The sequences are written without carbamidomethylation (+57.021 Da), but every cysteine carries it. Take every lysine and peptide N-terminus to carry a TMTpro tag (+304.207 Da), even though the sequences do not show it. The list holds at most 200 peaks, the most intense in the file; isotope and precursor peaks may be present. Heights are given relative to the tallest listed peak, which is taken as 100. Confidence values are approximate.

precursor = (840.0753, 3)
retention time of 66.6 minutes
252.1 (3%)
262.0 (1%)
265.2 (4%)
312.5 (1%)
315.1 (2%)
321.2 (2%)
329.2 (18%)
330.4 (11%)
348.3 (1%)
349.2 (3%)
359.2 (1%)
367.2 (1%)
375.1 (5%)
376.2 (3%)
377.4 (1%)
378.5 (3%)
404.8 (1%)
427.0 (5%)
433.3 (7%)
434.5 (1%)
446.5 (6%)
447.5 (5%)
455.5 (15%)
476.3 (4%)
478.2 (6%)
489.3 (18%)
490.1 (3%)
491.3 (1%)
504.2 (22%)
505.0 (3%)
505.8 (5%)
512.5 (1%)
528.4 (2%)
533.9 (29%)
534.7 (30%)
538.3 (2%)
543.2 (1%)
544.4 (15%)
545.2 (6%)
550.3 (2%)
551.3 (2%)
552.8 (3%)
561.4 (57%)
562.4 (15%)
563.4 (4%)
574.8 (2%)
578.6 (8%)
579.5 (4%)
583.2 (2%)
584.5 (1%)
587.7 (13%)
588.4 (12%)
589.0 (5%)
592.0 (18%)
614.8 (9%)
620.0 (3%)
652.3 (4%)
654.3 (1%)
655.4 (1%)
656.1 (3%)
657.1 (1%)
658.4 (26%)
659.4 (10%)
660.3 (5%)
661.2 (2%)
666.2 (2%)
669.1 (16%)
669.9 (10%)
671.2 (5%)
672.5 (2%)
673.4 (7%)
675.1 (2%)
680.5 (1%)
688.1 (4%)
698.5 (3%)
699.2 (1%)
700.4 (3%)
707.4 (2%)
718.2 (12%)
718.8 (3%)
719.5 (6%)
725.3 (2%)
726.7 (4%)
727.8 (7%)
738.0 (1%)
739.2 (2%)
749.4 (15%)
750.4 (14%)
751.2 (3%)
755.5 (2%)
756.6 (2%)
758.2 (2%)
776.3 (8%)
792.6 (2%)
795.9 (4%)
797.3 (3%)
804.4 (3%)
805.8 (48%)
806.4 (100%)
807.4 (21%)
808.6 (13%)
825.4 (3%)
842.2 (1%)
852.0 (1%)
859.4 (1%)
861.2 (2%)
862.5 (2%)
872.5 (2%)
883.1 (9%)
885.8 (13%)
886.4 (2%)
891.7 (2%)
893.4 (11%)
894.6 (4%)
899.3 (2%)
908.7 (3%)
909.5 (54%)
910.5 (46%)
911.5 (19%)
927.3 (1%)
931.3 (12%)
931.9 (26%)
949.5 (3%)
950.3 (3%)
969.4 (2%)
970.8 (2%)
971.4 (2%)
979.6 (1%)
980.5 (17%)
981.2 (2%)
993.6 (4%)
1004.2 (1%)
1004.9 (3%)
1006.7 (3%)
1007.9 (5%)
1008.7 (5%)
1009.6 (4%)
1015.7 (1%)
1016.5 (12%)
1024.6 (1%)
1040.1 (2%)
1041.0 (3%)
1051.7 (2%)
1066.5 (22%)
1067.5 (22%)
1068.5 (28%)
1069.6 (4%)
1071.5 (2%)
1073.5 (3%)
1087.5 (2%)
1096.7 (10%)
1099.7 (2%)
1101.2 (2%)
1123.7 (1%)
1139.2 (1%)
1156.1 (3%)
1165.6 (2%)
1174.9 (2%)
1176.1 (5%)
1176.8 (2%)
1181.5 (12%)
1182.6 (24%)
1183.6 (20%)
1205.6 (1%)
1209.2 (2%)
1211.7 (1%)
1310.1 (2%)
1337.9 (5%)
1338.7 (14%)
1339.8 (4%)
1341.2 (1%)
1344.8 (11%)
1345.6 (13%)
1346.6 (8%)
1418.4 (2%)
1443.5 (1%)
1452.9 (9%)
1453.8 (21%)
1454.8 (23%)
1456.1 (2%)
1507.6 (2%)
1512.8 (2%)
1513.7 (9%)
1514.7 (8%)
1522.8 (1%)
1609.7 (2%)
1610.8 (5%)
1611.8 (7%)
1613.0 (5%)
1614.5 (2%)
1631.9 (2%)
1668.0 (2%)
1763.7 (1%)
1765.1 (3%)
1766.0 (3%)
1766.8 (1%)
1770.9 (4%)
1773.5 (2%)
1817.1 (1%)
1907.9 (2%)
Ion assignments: 329.2: y3 | 489.3: y4 | 652.3: y5 | 749.4: y6 | 375.1: y6 2+ | 806.4: y7 | 969.4: y8 | 1066.5: y9 | 533.9: y9 2+ | 1181.5: y10 | 1512.8: y13 | 1609.7: y14 | 805.8: y14 2+ | 931.3: y17 2+ | 1007.9: y19 2+ | 433.3: b2 | 561.4: b4 | 658.4: b5 | 755.5: b6 | 909.5: b8 | 587.7: b11 2+ | 1452.9: b13 | 885.8: b16 2+ | 718.2: b13-H2O 2+ | 476.3: a3 | 562.4: b4 isotope | 659.4: b5 isotope | 807.4: y7 isotope
Ranked matches:
#1 AGAGPPPGPPAYDPYGPYCPGR [confident]
PTMs: only the fixed ones | Mass error: -1.2 ppm | Cleavages seen: 16 of 21 | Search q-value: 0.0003 | Observed mass: 2517.204 Da

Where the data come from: This one is from Homo sapiens. The sample: strain: HEK293T; material: cell lysate, soluble fraction after heating; treatment: thermal gradient 42-62 °C (PISA); fraction: 2. Peptides were produced with trypsin as the protease. Instrument: Orbitrap Eclipse (fragmentation by CID). MS2 resolution: low (0.5 m/z tolerance).